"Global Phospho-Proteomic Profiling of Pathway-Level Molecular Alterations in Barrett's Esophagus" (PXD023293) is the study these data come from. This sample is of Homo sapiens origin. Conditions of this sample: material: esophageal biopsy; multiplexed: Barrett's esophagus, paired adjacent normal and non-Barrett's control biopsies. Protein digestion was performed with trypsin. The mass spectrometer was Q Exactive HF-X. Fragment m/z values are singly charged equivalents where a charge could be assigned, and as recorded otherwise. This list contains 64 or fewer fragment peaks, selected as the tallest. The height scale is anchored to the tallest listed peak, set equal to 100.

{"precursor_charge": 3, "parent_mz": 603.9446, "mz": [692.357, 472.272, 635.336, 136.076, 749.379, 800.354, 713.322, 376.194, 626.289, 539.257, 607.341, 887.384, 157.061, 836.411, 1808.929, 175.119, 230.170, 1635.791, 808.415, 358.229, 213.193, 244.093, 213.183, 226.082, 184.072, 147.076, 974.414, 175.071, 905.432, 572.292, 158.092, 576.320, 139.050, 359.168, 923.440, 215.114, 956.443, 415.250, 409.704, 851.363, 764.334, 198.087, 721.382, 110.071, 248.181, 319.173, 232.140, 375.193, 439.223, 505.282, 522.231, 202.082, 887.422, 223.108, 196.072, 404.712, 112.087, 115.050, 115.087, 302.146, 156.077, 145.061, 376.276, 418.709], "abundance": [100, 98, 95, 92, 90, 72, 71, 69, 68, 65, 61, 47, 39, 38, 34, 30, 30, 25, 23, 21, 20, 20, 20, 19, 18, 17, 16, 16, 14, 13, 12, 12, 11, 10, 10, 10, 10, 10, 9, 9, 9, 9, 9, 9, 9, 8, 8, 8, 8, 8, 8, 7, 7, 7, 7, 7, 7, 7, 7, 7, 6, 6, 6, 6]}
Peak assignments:
R-NH3 immonium: 112.087
int(GG): 115.050
Y immonium: 136.076
int(GS): 145.061
int(SS-CO): 147.076
int(SS-H2O): 157.061
y1-NH3: 158.092
int(SS): 175.071
y1: 175.119
int(GGS-H2O): 184.072
int(GGS): 202.082
y2-NH3: 215.114
cleaved tag: 230.170
y2: 232.140
y3-NH3: 302.146
y3: 319.173
b1: 358.229
y4-NH3: 359.168
y4: 376.194
b2: 415.250
b3: 472.272
y5-NH3: 522.231
y5: 539.257
a4: 607.341
y6: 626.289
b4: 635.336
b5: 692.357
y7: 713.322
a6: 721.382
b6: 749.379
y8: 800.354
a7: 808.415
b7: 836.411
y9: 887.384
b8-H2O: 905.432
b8: 923.440
y10: 974.414
Rank 1: (tmt)-QGGYGGSSSSSSYGSGR
How sure: confident
Theoretical neutral mass: 1808.8128 Da | Matched intensity: 81% | Peptide ends: one end was not made by the enzyme